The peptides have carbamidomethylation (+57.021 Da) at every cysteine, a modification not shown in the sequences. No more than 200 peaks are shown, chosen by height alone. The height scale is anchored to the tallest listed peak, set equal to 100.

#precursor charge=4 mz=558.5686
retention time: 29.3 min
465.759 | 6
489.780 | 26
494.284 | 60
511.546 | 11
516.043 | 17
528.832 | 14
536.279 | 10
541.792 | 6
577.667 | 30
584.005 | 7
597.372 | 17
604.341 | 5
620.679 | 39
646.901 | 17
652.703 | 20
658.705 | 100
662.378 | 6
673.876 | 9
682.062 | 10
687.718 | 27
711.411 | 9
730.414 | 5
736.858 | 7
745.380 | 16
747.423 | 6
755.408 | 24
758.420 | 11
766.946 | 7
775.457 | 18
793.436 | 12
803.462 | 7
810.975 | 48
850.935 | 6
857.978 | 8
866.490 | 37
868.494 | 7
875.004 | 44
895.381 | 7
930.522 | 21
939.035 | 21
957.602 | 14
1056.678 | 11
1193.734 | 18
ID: VASPQQAQEVHVAVRGWLKK
Certainty: high
Could also be: -
PTMs: none
Chemical formula: C100H163N31O27
Calculated monoisotopic mass: 2230.2335 Da
Share of listed intensity explained: 61%
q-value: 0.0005
Source protein: Triosephosphate isomerase, chloroplastic (TIM, Q9SKP6)
Position in protein: 235-254
Protein's organism: Arabidopsis thaliana
Order not shown by the fragments: V1-A2, Q8-E9, A13-K20
Assignments:
957.602: y8
1056.678: y9
528.832: y9++
1193.734: y10
597.372: y10++
646.901: y11++
775.457: y13++
810.975: y14++
875.004: y15++
939.035: y16++
658.705: y17+++
494.284: y17++++
687.718: y18+++
516.043: y18++++
766.946: y13-NH3++
866.490: y15-NH3++
930.522: y16-NH3++

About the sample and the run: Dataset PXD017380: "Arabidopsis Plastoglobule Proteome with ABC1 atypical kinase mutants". The sample material stems from Arabidopsis thaliana. Conditions of this sample: strain: Col-0; time: 2.5 weeks growth; medium: soil, 16 hour photoperiod. Peptides were produced with trypsin as the protease. Acquisition was done on Q Exactive.